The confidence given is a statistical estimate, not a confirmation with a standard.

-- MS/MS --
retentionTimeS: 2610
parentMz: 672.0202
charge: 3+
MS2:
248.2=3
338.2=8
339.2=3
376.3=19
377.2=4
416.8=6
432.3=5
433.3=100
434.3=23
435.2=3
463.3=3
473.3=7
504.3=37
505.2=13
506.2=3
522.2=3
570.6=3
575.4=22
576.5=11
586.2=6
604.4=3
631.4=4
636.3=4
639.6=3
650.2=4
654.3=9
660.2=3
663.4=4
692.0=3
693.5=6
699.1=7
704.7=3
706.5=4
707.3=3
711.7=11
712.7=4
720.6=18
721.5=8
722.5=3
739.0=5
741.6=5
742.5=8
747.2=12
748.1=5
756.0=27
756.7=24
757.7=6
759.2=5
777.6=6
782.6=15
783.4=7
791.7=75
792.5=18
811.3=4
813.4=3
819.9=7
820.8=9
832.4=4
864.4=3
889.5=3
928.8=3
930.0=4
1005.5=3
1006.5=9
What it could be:
1. ELFQTPGHTEEAVAAGK(tmt) - 0.99
Molecular formula: C86[13C]4H141N22[15N]O29 | Theoretical neutral mass: 2013.0370 Da | Matched intensity: 59% | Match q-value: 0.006 | From protein: Proliferation marker protein Ki-67 (MKI67, P46013) | Observed mass: 2013.039 Da | Residues whose order the peaks leave open: E1-V13
Peak annotations: 376.3 = y1, 377.2 = y1 isotope, 433.3 = y2, 434.3 = y2 isotope, 504.3 = y3, 505.2 = y3 isotope, 575.4 = y4, 576.5 = y4 isotope, 720.6 = b13 2+, 747.2 = b14-H2O 2+ or b14-NH3 2+, 756.0 = b14 2+, 782.6 = b15-H2O 2+, 791.7 = b15 2+, 819.9 = b16 2+

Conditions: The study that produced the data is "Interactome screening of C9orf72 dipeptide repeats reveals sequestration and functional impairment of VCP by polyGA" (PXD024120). The sample was taken from Homo sapiens. Biotin labelling of BioID2-DPR expressing HEK293T cells, streptavidin bead pull-down, on-bead trypsin digestion, C18 desalting, TMT labelling; 50 cm EASY-spray column, Orbitrap Fusion Lumos, MultiNotch MS3. Recorded for this sample: strain: HEK293T; material: cells; extract: streptavidin pull-down of biotinylated proteins; mixed conditions: BioID2 alone, BioID2-polyGP, -polyGA, -polyPA, -polyGR, -polyPR, pools. The digest was prepared with trypsin. Instrument: Orbitrap Fusion Lumos, CID. Fragment tolerance: 0.5 m/z.